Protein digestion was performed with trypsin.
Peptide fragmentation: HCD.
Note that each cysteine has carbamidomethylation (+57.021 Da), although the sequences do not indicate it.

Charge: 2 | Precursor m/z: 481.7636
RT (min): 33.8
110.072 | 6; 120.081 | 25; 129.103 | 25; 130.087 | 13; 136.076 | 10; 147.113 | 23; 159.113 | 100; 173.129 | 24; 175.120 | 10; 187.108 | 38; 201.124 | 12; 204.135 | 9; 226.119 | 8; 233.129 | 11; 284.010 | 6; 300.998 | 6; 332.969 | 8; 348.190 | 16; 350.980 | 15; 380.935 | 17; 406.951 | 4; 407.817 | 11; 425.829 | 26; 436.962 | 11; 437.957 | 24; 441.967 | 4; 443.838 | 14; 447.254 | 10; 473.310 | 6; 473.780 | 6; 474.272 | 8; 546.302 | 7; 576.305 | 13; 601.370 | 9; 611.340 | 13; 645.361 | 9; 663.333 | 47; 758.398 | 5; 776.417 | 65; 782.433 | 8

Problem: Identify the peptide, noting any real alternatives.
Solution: SVLSEVNSK (99%)

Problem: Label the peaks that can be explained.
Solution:
- 159.113: a2
- 776.417: y7
- 663.333: y6
- 187.108: b2
- 129.103: y1-H2O
- 173.129: internal LS-CO
- 147.113: y1
- 348.190: y3
- 130.087: y1-NH3
- 576.305: y5
- 201.124: internal LS
- 447.254: y4

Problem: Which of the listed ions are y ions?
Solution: y1, y3, y4, y5, y6 and y7.